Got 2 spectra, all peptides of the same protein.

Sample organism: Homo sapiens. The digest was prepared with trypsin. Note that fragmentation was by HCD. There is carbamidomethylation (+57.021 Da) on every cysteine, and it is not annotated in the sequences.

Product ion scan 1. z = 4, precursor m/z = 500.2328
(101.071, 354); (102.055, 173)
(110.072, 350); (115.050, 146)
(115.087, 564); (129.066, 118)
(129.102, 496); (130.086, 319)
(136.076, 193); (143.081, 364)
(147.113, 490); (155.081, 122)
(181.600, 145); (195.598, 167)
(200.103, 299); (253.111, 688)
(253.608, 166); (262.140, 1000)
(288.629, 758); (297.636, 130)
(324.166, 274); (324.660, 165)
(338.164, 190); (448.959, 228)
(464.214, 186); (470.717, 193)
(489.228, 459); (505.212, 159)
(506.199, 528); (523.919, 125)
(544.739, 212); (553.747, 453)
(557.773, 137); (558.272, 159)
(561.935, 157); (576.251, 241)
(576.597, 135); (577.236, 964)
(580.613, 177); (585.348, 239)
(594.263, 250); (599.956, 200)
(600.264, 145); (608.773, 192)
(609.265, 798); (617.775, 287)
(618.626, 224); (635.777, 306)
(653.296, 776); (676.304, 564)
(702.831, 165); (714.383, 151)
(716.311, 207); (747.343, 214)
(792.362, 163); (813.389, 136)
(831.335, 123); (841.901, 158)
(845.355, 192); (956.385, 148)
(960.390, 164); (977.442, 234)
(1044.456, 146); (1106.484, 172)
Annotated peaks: 101.07 a1+ | 102.06 imm(E) | 110.07 imm(H) | 115.09 int. AA-CO | 129.10 y1-H2O+ | 130.09 y1-NH3+ | 143.08 int. AA | 147.11 y1+ | 195.60 b4-H2O++ | 200.10 b2+ | 253.11 b5-H2O++ | 262.14 y2+ | 288.63 b6-H2O++ | 297.64 b6++ | 338.16 b7-H2O++ | 489.23 y8++ | 505.21 b5-H2O+ | 506.20 b5-NH3+ | 544.74 y9-H2O++ | 553.75 y9++ | 576.25 b6-H2O+ | 576.60 y15+++ | 577.24 b6-NH3+ | 594.26 b6+ | 608.77 y10-H2O++ | 609.27 y10-NH3++ | 617.78 y10++ | 653.30 y11++ | 676.30 b7-NH3+ | 702.83 y12++ | 747.34 b8-NH3+ | 792.36 y6+ | 977.44 y8+ | 1106.48 y9+
Plausible peptides:
1. QAAHDAVAQEGQCRVDDK	0.99

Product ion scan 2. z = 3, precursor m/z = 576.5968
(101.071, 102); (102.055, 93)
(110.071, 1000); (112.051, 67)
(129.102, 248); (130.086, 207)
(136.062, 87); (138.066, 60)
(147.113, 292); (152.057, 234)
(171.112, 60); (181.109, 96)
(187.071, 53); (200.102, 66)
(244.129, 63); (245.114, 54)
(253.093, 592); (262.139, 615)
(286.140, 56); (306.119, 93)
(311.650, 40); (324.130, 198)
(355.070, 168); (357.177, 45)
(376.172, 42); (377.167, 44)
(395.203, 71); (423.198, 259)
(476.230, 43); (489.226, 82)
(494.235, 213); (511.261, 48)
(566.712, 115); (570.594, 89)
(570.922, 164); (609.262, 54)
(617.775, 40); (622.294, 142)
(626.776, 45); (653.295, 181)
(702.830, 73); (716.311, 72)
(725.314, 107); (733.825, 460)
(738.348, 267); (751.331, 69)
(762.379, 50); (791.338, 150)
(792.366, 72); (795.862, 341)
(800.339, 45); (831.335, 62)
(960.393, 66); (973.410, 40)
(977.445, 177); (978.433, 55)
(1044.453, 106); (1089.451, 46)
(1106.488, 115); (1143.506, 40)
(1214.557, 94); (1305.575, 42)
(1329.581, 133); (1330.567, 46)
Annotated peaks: 101.07 imm(Q) | 102.06 imm(E) | 110.07 imm(H) | 129.10 y1-H2O+ | 130.09 y1-NH3+ | 147.11 y1+ | 171.11 int. AV | 187.07 int. DA | 200.10 int. AQ | 244.13 y2-H2O+ | 245.11 y2-NH3+ | 253.09 b2+ | 262.14 y2+ | 286.14 int. DAV | 306.12 b3-H2O+ | 311.65 b6++ | 324.13 b3+ | 357.18 int. DAVA | 376.17 b7++ | 377.17 y3+ | 395.20 a4+ | 423.20 b4+ | 476.23 y4+ | 489.23 y8++ | 494.24 b5+ | 570.59 precursor-H2O+++ | 570.92 precursor-NH3+++ | 609.26 y10-NH3++ | 617.78 y10++ | 622.29 b6+ | 626.78 b11++ | 653.30 y11++ | 702.83 y12++ | 725.31 b13-NH3++ | 733.83 b13++ | 738.35 y13++ | 751.33 b7+ | 791.34 b14++ | 792.37 y6+ | 795.86 y14++ | 977.45 y8+ | 1089.45 y9-NH3+ | 1106.49 y9+ | 1305.58 y11+
Plausible peptides:
1. HDAVAQEGQCRVDDK	0.99

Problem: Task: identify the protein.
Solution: Ubiquitin carboxyl-terminal hydrolase isozyme L1 (UCHL1, P09936).

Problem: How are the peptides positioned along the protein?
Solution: QAAHDAVAQEGQCRVDDK (140-157), HDAVAQEGQCRVDDK (143-157).

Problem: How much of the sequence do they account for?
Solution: Covered residues: 18/223 (8%).